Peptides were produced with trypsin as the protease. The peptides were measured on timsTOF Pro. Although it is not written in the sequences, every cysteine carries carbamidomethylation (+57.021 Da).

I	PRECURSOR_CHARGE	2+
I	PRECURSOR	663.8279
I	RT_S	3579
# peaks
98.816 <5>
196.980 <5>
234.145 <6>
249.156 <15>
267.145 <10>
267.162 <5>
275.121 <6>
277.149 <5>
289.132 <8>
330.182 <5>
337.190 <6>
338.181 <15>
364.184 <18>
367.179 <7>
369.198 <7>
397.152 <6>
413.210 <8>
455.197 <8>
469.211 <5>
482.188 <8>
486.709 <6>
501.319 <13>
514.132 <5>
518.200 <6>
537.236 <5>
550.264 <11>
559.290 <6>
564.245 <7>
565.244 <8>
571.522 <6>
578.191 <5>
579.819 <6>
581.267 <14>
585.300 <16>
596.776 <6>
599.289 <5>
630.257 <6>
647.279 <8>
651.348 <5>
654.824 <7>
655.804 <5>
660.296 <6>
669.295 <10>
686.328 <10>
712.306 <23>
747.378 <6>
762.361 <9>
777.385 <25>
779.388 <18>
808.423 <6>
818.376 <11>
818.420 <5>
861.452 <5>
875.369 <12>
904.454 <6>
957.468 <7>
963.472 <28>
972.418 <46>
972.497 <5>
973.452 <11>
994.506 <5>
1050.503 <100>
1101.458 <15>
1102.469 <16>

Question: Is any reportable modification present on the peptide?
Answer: Nope.

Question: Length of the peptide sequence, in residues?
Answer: 11 residues in total.

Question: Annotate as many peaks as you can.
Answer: y2 (234.145), a2 (249.156), b3 (364.184), internal INNA (413.210), b4 (550.264), y6-NH3 (647.279), parent-H2O^2 (654.824), b6 (777.385), y8 (963.472), y9 (1050.503)

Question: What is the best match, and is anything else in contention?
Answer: YISWINNAMSK (confidence 99%)

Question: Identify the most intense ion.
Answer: The peak at m/z 1050.503 comes from y9, that is, the last 9 residues (SWINNAMSK), charge 1+.

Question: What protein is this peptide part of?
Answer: Coagulation factor X-like (LOC122135899, A0A9Q9VXF5, Cyprinus carpio), residues 464 to 474; the same sequence is also encoded elsewhere (other genes: 3).

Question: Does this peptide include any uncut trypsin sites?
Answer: None.

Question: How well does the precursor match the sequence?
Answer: Since the calculated m/z is 663.8292, the error works out to -1.9 ppm.